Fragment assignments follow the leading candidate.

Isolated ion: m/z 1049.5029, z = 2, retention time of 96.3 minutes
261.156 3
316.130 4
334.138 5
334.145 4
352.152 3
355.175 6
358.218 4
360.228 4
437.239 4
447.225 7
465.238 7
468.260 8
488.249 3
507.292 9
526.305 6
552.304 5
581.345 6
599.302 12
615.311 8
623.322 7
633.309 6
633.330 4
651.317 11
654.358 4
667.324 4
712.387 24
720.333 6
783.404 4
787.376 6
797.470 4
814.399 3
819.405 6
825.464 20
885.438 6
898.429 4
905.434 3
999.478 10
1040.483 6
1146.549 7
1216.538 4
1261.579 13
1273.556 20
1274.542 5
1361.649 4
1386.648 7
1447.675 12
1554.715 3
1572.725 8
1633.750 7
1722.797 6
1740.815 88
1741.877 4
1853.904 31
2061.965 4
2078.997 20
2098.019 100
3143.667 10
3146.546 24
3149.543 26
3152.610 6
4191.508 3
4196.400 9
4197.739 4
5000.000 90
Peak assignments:
y(2) +NK	261.156
y(6)	783.404
y(7) +D	898.429
y(8) +T	999.478
y(9) +F	1146.549
y(10) +D	1261.579
y(12) +SV	1447.675
y(13) +W	1633.750
b(3) +YST	352.152
b(4) +L	465.238
b(5) +W	651.317
b(3)-H2O	334.138
b(4)-H2O	447.225
b(5)-H2O	633.309
b(6)-H2O	720.333
b(7)-H2O	819.405
a(4)	437.239
a(5)	623.322
precursor-H2O++	1040.483
Peptide: YSTLWSVDFTDDFFINK (near certain)
Modifications: none; Mass error: +8.6 ppm; Matched intensity: 17%; Backbone bonds with an ion: 9 of 16; Precursor neutral mass: 2096.991 Da

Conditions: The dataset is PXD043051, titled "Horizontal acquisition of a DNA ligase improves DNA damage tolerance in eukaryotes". The origin of the sample is Adineta vaga. Sample details: material: whole animal soluble protein extract. The digesting enzyme was trypsin. The mass spectrometer used for acquisition was timsTOF Pro.